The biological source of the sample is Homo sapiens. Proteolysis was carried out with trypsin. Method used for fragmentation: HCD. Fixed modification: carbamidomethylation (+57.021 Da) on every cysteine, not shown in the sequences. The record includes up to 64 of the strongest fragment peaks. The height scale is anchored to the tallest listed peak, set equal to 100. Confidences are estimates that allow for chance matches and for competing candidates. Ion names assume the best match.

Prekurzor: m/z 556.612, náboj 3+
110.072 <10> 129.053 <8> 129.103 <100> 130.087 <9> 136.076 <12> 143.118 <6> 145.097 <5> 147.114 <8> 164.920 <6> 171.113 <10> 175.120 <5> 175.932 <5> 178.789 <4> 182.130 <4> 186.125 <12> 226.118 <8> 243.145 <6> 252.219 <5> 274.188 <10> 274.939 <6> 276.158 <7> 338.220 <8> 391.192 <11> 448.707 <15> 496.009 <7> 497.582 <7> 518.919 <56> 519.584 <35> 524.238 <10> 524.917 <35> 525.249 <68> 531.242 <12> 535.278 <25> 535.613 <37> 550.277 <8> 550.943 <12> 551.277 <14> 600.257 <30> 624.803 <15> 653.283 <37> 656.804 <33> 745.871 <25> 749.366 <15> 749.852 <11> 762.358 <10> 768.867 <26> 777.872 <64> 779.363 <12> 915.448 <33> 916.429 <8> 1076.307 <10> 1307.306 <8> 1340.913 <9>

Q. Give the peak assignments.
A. 147.11 is y1 +K, 276.16 is y2 +E, 524.24 is y4 +TM(+15.99), 653.28 is y5 +E, 391.19 is y6²⁺ +K, 448.71 is y7²⁺ +D, 600.26 is y10²⁺ +SSE, 656.80 is y11²⁺ +L, 749.37 is y13²⁺ +GK, 777.87 is y14²⁺ +G, 518.92 is y14³⁺, 171.11 is b2 +LG, 129.10 is y1-H2O, 130.09 is y1-NH3, 624.80 is y11-CH4SO²⁺, 745.87 is y14-CH4SO²⁺, 768.87 is y14-H2O²⁺, 338.22 is b4-H2O, 143.12 is a2, 535.28 is prec-CH4SO³⁺, 550.94 is prec-NH3³⁺, 243.15 is int GGK, 535.61 is prec-CH4SO³⁺ isotope, 551.28 is prec-NH3³⁺ isotope

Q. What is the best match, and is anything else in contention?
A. LGGKLSSEDKETM(+15.99)EK
Assignment confidence: 0.99